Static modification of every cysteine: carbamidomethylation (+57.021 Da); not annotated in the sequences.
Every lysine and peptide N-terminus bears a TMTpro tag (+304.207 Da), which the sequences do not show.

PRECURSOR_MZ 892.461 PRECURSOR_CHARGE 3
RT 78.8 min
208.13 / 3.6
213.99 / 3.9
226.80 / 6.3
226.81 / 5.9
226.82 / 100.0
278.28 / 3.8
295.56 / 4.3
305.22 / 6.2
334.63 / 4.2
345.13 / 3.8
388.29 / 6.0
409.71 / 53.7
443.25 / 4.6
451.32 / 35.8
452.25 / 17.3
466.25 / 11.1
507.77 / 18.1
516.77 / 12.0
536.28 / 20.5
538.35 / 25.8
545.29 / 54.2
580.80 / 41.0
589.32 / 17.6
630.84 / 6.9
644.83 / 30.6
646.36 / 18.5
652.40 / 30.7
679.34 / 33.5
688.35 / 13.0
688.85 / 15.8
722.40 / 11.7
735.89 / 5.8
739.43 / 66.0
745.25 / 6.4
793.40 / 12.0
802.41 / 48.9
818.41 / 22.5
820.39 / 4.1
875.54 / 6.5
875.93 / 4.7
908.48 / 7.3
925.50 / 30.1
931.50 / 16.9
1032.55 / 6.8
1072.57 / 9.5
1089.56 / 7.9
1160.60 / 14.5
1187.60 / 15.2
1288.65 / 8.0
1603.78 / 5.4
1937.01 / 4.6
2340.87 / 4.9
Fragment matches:
| m/z | ion |
|---|---|
| 305.22 | intact tag |
| 409.71 | b5(2+) |
| 451.32 | y1 |
| 466.25 | b6(2+) |
| 507.77 | b7-H2O(2+) |
| 516.77 | b7(2+) |
| 536.28 | b8-H2O(2+) |
| 538.35 | y2 |
| 545.29 | b8(2+) |
| 580.80 | b9(2+) |
| 644.83 | b10(2+) |
| 646.36 | b3 |
| 652.40 | y3 |
| 679.34 | b11-H2O(2+) |
| 688.35 | b11(2+) |
| 688.85 | b11(2+) M+1 |
| 722.40 | y4-NH3 |
| 735.89 | b12-H2O(2+) |
| 739.43 | y4 |
| 793.40 | b13-H2O(2+) |
| 802.41 | b13(2+) |
| 818.41 | b5 |
| 908.48 | y5-NH3 |
| 925.50 | y5 |
| 931.50 | b6 |
| 1032.55 | b7 |
| 1072.57 | y6 |
| 1089.56 | b8 |
| 1160.60 | b9 |
| 1187.60 | y7 |
| 1288.65 | b10 |
Call: FGHGDITGAQSLDFWSNSK
Conf.: confident
Mods: only the fixed ones
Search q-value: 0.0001
Source protein: Methylmalonate-semialdehyde dehydrogenase (mmsA, Q6MMT9)
Residues: 457-475
Species: Bdellovibrio bacteriovorus
Precursor neutral mass: 2674.361 Da

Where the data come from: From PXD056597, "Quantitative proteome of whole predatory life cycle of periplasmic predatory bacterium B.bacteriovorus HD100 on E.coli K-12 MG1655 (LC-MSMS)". The sample under study is from Bdellovibrio bacteriovorus HD100. enzyme=trypsin. For these measurements the instrument was Orbitrap Fusion Lumos.